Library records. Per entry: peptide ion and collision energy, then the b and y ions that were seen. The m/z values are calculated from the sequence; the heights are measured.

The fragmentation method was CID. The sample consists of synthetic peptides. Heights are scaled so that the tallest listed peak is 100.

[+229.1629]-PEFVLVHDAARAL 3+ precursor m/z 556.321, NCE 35
1. 965.553|5 = y9
2. 914.555|72 = b6
3. 852.469|13 = y8
4. 815.486|70 = b5
5. 768.430|5 = b12++
6. 753.400|80 = y7
7. 732.912|3 = b11++
8. 702.402|57 = b4
9. 670.870|3 = y12++
10. 654.861|6 = b10++
11. 619.343|10 = b9++
12. 616.341|99 = y6
13. 606.348|6 = y11++
14. 603.334|19 = b3
15. 583.824|37 = b8++
16. 532.814|7 = y10++
17. 526.311|38 = b7++
18. 501.314|45 = y5
19. 483.280|13 = y9++
20. 456.266|14 = b2
21. 430.277|12 = y4
22. 426.738|17 = y8++
23. 377.204|100 = y7++
24. 359.240|3 = y3
25. 308.674|1 = y6++

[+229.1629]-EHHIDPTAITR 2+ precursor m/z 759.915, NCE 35
1. 1160.617|6 = y10
2. 1023.558|8 = y9
3. 886.499|7 = y8
4. 861.442|77 = b5
5. 773.415|4 = y7
6. 746.415|8 = b4
7. 658.388|100 = y6
8. 633.331|6 = b3
9. 622.335|1 = b9++
10. 580.812|2 = y10++
11. 565.793|4 = b8++
12. 561.336|2 = y5
13. 530.275|4 = b7++
14. 512.283|2 = y9++
15. 496.272|8 = b2
16. 359.213|7 = b1
17. 281.171|1 = y5++

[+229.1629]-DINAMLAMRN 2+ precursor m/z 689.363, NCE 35
1. 1089.563|15 = b8
2. 1033.528|32 = y9
3. 958.523|41 = b7
4. 920.444|29 = y8
5. 887.486|38 = b6
6. 806.401|65 = y7
7. 774.402|59 = b5
8. 735.364|15 = y6
9. 643.361|38 = b4
10. 623.336|100 = b9++
11. 604.324|29 = y5
12. 572.324|24 = b3
13. 491.239|9 = y4
14. 460.726|3 = y8++
15. 458.281|21 = b2
16. 420.202|3 = y3
17. 345.197|65 = b1

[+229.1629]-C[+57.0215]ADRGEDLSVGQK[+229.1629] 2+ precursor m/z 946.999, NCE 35
1. 1517.722|9 = b12
2. 1503.797|1 = y12
3. 1432.759|1 = y11
4. 1389.663|3 = b11
5. 1332.641|7 = b10
6. 1317.732|13 = y10
7. 1233.573|3 = b9
8. 1161.631|11 = y9
9. 1146.541|6 = b8
10. 1104.610|2 = y8
11. 1033.457|91 = b7
12. 975.567|11 = y7
13. 918.430|14 = b6
14. 860.540|100 = y6
15. 789.388|2 = b5
16. 759.364|4 = b12++
17. 752.402|3 = y12++
18. 747.456|11 = y5
19. 732.366|7 = b4
20. 716.883|2 = y11++
21. 695.335|1 = b11++
22. 660.424|8 = y4
23. 659.370|33 = y10++
24. 617.290|1 = b9++
25. 576.265|18 = b3
26. 561.356|17 = y3
27. 517.232|2 = b7++
28. 504.334|3 = y2
29. 461.238|2 = b2
30. 459.719|1 = b6++
31. 390.201|4 = b1
32. 376.276|11 = y1

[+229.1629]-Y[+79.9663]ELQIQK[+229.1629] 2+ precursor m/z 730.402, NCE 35
1. 1084.528|67 = b6
2. 987.604|35 = y6
3. 956.469|75 = b5
4. 858.561|56 = y5
5. 843.385|100 = b4
6. 745.477|43 = y4
7. 715.327|33 = b3
8. 617.418|78 = y3
9. 602.242|60 = b2
10. 504.334|89 = y2
11. 494.305|3 = y6++
12. 473.200|27 = b1
13. 376.276|71 = y1

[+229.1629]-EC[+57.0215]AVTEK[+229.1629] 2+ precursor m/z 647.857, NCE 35
1. 936.502|82 = y6
2. 919.439|68 = b6
3. 790.397|25 = b5
4. 776.472|39 = y5
5. 705.434|58 = y4
6. 689.349|67 = b4
7. 606.366|100 = y3
8. 590.281|54 = b3
9. 519.243|54 = b2
10. 505.318|29 = y2
11. 468.755|1 = y6++
12. 388.739|4 = y5++
13. 376.276|90 = y1
14. 359.213|50 = b1
15. 353.221|31 = y4++

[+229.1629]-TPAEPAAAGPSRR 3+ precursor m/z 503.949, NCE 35
1. 938.514|1 = b8
2. 867.477|3 = b7
3. 796.440|4 = b6
4. 714.401|2 = y7
5. 668.365|16 = b12++
6. 643.363|4 = y6
7. 628.350|53 = b4
8. 590.315|28 = y12++
9. 572.326|7 = y5
10. 515.305|4 = y4
11. 499.308|2 = b3
12. 441.749|100 = y9++
13. 357.704|5 = y7++
14. 331.218|10 = b1
15. 322.185|4 = y6++
16. 286.667|7 = y5++
17. 258.156|3 = y4++
18. 175.119|5 = y1

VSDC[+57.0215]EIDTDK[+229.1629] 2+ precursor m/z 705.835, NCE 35
1. 1224.562|3 = y8
2. 1109.535|8 = y7
3. 1035.394|23 = b9
4. 949.504|22 = y6
5. 920.367|13 = b8
6. 820.461|87 = y5
7. 819.319|31 = b7
8. 656.300|16 = y9++
9. 612.784|19 = y8++
10. 592.350|100 = y3
11. 591.208|40 = b5
12. 555.271|23 = y7++
13. 491.303|58 = y2
14. 475.256|3 = y6++
15. 462.165|6 = b4
16. 376.276|89 = y1
17. 302.135|4 = b3

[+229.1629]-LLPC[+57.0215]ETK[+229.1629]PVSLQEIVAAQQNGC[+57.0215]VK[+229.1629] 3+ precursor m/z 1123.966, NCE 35
1. 1954.108|1 = b13
2. 1874.000|1 = y15
3. 1825.066|2 = b12
4. 1697.007|2 = b11
5. 1673.884|2 = y13
6. 1583.923|1 = b10
7. 1545.826|2 = y12
8. 1514.322|11 = y23++
9. 1497.812|27 = b23++
10. 1496.891|7 = b9
11. 1457.780|47 = y22++
12. 1448.277|7 = b22++
13. 1416.783|10 = y11
14. 1409.254|3 = y21++
15. 1397.823|1 = b8
16. 1368.262|3 = b21++
17. 1339.751|43 = b20++
18. 1329.239|2 = y20++
19. 1303.699|8 = y10
20. 1300.770|12 = b7
21. 1282.730|29 = b19++
22. 1264.717|2 = y19++
23. 1218.700|34 = b18++
24. 1214.193|4 = y18++
25. 1204.631|23 = y9
26. 1154.671|40 = b17++
27. 1133.594|14 = y8
28. 1083.634|100 = b15++
29. 1062.556|12 = y7
30. 1035.564|6 = y17++
31. 1034.100|59 = b14++
32. 987.038|3 = y16++
33. 977.558|62 = b13++
34. 943.512|4 = b6
35. 937.504|2 = y15++
36. 934.498|12 = y6
37. 913.036|20 = b12++
38. 893.988|1 = y14++
39. 849.007|8 = b11++
40. 842.464|6 = b5
41. 837.446|2 = y13++
42. 806.439|11 = y5
43. 792.465|5 = b10++
44. 773.416|1 = y12++
45. 748.949|9 = b9++
46. 713.422|2 = b4
47. 699.415|1 = b8++
48. 692.396|34 = y4
49. 652.353|2 = y10++
50. 650.889|6 = b7++
51. 635.375|3 = y3
52. 553.391|1 = b3
53. 531.782|1 = y7++
54. 475.344|2 = y2
55. 456.338|15 = b2
56. 376.276|12 = y1
57. 343.254|6 = b1

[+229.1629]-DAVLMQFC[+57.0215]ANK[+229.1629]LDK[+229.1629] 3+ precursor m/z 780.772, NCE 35
1. 1581.882|1 = y9
2. 1453.824|2 = y8
3. 1379.665|2 = b10
4. 1306.755|3 = y7
5. 1265.622|2 = b9
6. 1194.585|3 = b8
7. 1146.725|4 = y6
8. 1075.688|5 = y5
9. 1034.554|6 = b7
10. 998.560|27 = y13++
11. 983.021|100 = b13++
12. 963.041|8 = y12++
13. 961.645|4 = y4
14. 925.507|14 = b12++
15. 913.507|29 = y11++
16. 887.486|13 = b6
17. 868.965|23 = b11++
18. 856.965|15 = y10++
19. 791.445|7 = y9++
20. 759.427|39 = b5
21. 727.416|15 = y8++
22. 653.881|7 = y7++
23. 628.387|26 = b4
24. 604.387|11 = y3
25. 573.866|7 = y6++
26. 538.347|5 = y5++
27. 515.303|24 = b3
28. 491.303|9 = y2
29. 481.326|4 = y4++
30. 416.234|14 = b2
31. 376.276|48 = y1
32. 345.197|18 = b1
33. 302.697|1 = y3++

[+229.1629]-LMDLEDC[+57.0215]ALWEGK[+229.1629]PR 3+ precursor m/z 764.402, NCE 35
1. 1605.749|9 = b11
2. 1589.794|1 = y11
3. 1476.706|3 = b10
4. 1460.752|3 = y10
5. 1345.725|3 = y9
6. 1290.627|22 = b9
7. 1185.694|5 = y8
8. 1177.543|19 = b8
9. 1114.657|10 = y7
10. 1106.506|6 = b7
11. 1059.044|19 = b14++
12. 1010.518|33 = b13++
13. 1001.573|38 = y6
14. 974.977|49 = y14++
15. 946.475|71 = b6
16. 909.456|19 = y13++
17. 851.943|74 = y12++
18. 831.448|31 = b5
19. 815.494|27 = y5
20. 795.401|6 = y11++
21. 730.880|28 = y10++
22. 702.406|27 = b4
23. 686.451|32 = y4
24. 673.366|100 = y9++
25. 629.430|5 = y3
26. 593.351|10 = y8++
27. 589.322|90 = b3
28. 557.832|14 = y7++
29. 501.290|15 = y6++
30. 474.295|12 = b2
31. 408.250|3 = y5++
32. 343.254|42 = b1
33. 315.218|6 = y3++
34. 272.172|9 = y2

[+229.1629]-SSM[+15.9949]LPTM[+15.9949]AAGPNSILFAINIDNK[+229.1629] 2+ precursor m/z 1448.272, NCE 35
1. 1950.987|15 = b17
2. 1887.054|38 = y16
3. 1879.950|23 = b16
4. 1816.017|62 = y15
5. 1744.979|85 = y14
6. 1732.881|15 = b15
7. 1687.958|46 = y13
8. 1619.797|23 = b14
9. 1506.713|8 = b13
10. 1476.862|38 = y11
11. 1419.681|15 = b12
12. 1389.830|23 = y10
13. 1276.746|85 = y9
14. 1208.585|23 = b10
15. 1163.662|77 = y8
16. 1151.564|38 = b9
17. 1116.598|8 = y19++
18. 1080.527|31 = b8
19. 1017.548|23 = y17++
20. 1016.594|100 = y7
21. 1009.490|15 = b7
22. 945.557|62 = y6
23. 862.454|8 = b6
24. 832.473|77 = y5
25. 718.430|15 = y4
26. 664.354|31 = b4
27. 605.346|23 = y3
28. 551.270|15 = b3
29. 490.319|62 = y2

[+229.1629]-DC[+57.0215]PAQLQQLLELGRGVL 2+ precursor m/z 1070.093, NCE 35
1. 1851.995|1 = b14
2. 1794.990|73 = y16
3. 1695.894|8 = b13
4. 1638.872|22 = b12
5. 1634.959|94 = y15
6. 1537.906|10 = y14
7. 1525.788|61 = b11
8. 1466.869|29 = y13
9. 1396.746|39 = b10
10. 1338.810|64 = y12
11. 1283.661|48 = b9
12. 1225.726|53 = y11
13. 1170.578|53 = b8
14. 1097.668|31 = y10
15. 1042.519|58 = b7
16. 1004.546|87 = b16++
17. 969.609|37 = y9
18. 955.012|49 = b15++
19. 926.501|87 = b14++
20. 914.460|52 = b6
21. 897.998|6 = y16++
22. 856.525|43 = y8
23. 817.983|3 = y15++
24. 801.376|100 = b5
25. 769.457|2 = y14++
26. 743.441|42 = y7
27. 673.318|34 = b4
28. 614.398|66 = y6
29. 602.281|9 = b3
30. 549.338|1 = y10++
31. 505.228|53 = b2
32. 501.314|29 = y5
33. 444.293|4 = y4
34. 345.197|43 = b1